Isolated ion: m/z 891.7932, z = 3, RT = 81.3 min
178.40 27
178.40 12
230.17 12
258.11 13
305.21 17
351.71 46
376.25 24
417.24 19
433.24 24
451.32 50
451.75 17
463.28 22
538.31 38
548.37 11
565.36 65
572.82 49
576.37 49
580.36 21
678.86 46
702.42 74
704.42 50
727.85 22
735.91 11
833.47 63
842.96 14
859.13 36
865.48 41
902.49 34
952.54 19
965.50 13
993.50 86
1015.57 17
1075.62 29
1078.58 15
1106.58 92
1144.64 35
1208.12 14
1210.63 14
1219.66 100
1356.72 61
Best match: (tmtpro)-ASIQEC(cam)ILPDS(ph)PLYHNK(tmtpro) (99%)
Mods: a TMTpro tag on the N-terminus, carbamidomethylation on C6, phosphorylation on S11 and a TMTpro tag on K17 | Elemental formula: C103[13C]14H188N25[15N]4O37PS | Calculated monoisotopic mass: 2672.3530 Da | Share of listed intensity explained: 83% | Stretches of unproven order: P9-S11, P12-L13
What each peak is:
178.40 27 ?
178.40 12 ?
230.17 12 ?
258.11 13 internal QE
305.21 17 intact tag
351.71 46 y3++
376.25 24 b1+
417.24 19 ?
433.24 24 y4++
451.32 50 y1+
451.75 17 ?
463.28 22 b2+
538.31 38 y6++
548.37 11 a3+
565.36 65 y2+
572.82 49 y7-H3PO4++
576.37 49 b3+
580.36 21 ?
678.86 46 y9-H3PO4++
702.42 74 y3+
704.42 50 b4+
727.85 22 y9++
735.91 11 ?
833.47 63 b5+
842.96 14 ?
859.13 36 prec-H3PO4+++
865.48 41 y4+
902.49 34 ?
952.54 19 ?
965.50 13 a6+
993.50 86 b6+
1015.57 17 ?
1075.62 29 y6+
1078.58 15 a7+
1106.58 92 b7+
1144.64 35 y7-H3PO4+
1208.12 14 ?
1210.63 14 ?
1219.66 100 b8+
1356.72 61 y9-H3PO4+

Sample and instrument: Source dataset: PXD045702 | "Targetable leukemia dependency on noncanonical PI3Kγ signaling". Species: Homo sapiens. The study examines the dependency of acute leukemia cells on noncanonical PI3Kγ signaling, including PAK1 as a substrate, and the effects of the PI3Kγ inhibitor eganelisib. These runs are two injections of one TMTpro-18plex multiplexed phosphopeptide-enriched sample, so the conditions are mixed within each run. Experimental condition: extract: phosphopeptide enrichment (Fe-NTA). The protease here was trypsin. Spectra from Orbitrap Fusion Lumos, fragmentation method HCD.